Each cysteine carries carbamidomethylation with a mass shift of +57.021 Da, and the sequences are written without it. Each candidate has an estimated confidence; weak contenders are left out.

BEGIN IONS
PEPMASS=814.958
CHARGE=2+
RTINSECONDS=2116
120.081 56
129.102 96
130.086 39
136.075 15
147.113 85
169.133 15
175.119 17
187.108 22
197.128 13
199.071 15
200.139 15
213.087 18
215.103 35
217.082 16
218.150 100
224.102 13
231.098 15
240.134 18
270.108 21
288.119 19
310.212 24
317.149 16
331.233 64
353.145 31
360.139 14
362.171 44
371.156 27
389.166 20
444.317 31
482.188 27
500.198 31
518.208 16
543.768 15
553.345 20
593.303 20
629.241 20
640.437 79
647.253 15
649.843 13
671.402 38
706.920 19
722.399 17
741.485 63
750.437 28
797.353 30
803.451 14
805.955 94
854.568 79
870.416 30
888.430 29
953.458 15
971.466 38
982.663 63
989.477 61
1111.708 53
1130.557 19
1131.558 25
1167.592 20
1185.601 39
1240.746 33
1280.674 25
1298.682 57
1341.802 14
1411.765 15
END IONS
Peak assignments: y1 147.113 | y2 218.150 | y3 331.233 | y4 444.317 | y6 640.437 | y7 741.485 | y8 854.568 | y9 982.663 | y10 1111.708 | y11 1240.746 | y12 1341.802 | y12++ 671.402 | y13++ 706.920 | y14++ 750.437 | b2 217.082 | b3 288.119 | b4 389.166 | b5 518.208 | b6 647.253 | b8 888.430 | b9 989.477 | b10++ 543.768 | b11 1185.601 | b11++ 593.303 | b12 1298.682 | b12++ 649.843 | b13 1411.765 | y1-H2O 129.102 | y1-NH3 130.086 | y2-H2O 200.139 | b2-H2O 199.071 | b3-H2O 270.108 | b4-H2O 371.156 | b5-H2O 500.198 | b6-H2O 629.241 | b8-H2O 870.416 | b9-H2O 971.466 | b11-H2O 1167.592 | b12-H2O 1280.674 | prec-H2O++ 805.955 | internal-PV-CO 169.133 | internal-PV 197.128 | internal-TE-H2O 213.087 | internal-TE 231.098 | internal-PVL 310.212 | internal-TEE 360.139
Candidates, best first:
- ESATEEKLTPVLLAK - almost certain, 99%
Formula: C72H125N17O25; Intensity explained: 79%; Backbone bonds with an ion: 14 of 14; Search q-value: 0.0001; Protein: Dynactin subunit 2 (DCTN2, Q13561)

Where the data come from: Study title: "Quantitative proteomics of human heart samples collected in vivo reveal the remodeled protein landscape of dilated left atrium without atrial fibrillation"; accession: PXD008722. organism=Homo sapiens. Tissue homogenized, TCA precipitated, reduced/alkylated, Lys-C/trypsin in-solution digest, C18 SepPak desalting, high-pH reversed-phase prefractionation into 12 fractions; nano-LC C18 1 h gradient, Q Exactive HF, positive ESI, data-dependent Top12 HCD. Sample details: material: right atrium biopsy; clinical group: mitral valve regurgitation; fraction: 8. The proteins underwent trypsin digestion. Peptides were fragmented with HCD.